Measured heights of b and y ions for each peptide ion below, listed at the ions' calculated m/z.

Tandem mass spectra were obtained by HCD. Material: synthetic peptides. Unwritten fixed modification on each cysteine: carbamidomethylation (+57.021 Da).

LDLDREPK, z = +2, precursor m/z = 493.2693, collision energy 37
147.113 20 y1
229.118 37 b2
244.166 76 y2
265.158 4 y4^2
322.672 1 y5^2
342.202 1 b3
373.208 1 y3
379.214 24 y6^2
436.727 15 y7^2
457.229 3 b4
529.309 41 y4
613.330 28 b5
644.336 42 y5
742.373 34 b6
757.420 79 y6
839.426 2 b7
872.447 100 y7

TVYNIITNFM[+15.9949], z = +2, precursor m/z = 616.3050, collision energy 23
166.053 62 y1
201.123 31 b2
313.122 62 y2
364.187 7 b3
427.165 26 y3
478.230 21 b4
528.212 100 y4
591.314 58 b5
641.296 66 y5
704.398 32 b6
754.380 9 y6
805.445 9 b7
868.423 8 y7
919.488 8 b8
1031.487 24 y8
1066.557 24 b9

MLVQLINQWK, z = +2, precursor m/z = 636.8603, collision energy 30
147.113 9 y1
245.132 100 b2
333.192 16 y2
344.200 17 b3
461.251 7 y3
465.264 4 y7^2
472.259 10 b4
514.798 6 y8^2
575.294 36 y4
585.343 9 b5
688.378 49 y5
698.427 2 b6
801.462 67 y6
929.520 61 y7
940.528 2 b8
1028.589 55 y8
1141.673 8 y9

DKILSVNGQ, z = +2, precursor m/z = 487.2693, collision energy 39
147.076 100 y1
204.098 60 y2
244.129 77 b2
318.141 24 y3
357.213 85 b3
414.235 5 b8^2
470.297 41 b4
504.241 3 y5
557.329 17 b5
656.398 7 b6
827.462 3 b8

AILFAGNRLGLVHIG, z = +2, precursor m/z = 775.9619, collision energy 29
185.128 14 b2
189.123 4 y2
298.213 16 b3
326.182 36 y3
425.251 5 y4
445.281 4 b4
507.298 4 b10^2
516.318 4 b5
563.840 5 b11^2
595.356 4 y6
613.374 3 b12^2
627.359 11 y12^2
681.904 100 b13^2
683.901 19 y13^2
738.446 27 b14^2
843.484 5 b8
978.584 3 y9
1013.589 4 b10
1035.606 11 y10
1106.643 15 y11
1126.673 13 b11
1225.742 68 b12
1253.711 12 y12
1366.795 6 y13

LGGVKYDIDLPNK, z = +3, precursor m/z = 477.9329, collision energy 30
147.113 11 y1
171.113 13 b2
179.608 1 y3^2
228.134 3 b3
236.150 2 y4^2
261.156 14 y2
327.203 2 b4
358.208 92 y3
367.198 4 b7^2
455.298 2 b5
471.293 34 y4
481.253 3 b9^2
553.298 24 y9^2
586.320 27 y5
602.832 3 y10^2
618.361 3 b6
631.343 13 y11^2
659.854 100 y12^2
699.404 8 y6
733.388 33 b7
814.430 14 y7
846.472 2 b8
961.499 24 b9
977.494 27 y8
1105.589 5 y9

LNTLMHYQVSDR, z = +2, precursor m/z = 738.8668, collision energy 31
175.119 37 y1
228.134 30 b2
329.182 50 b3
377.178 12 y3
442.266 8 b4
452.717 23 y7^2
476.246 9 y4
604.305 22 y5
625.303 33 y10^2
682.325 26 y11^2
710.365 8 b6
767.368 80 y6
904.427 100 y7
1035.468 78 y8
1148.552 18 y9
1249.599 20 y10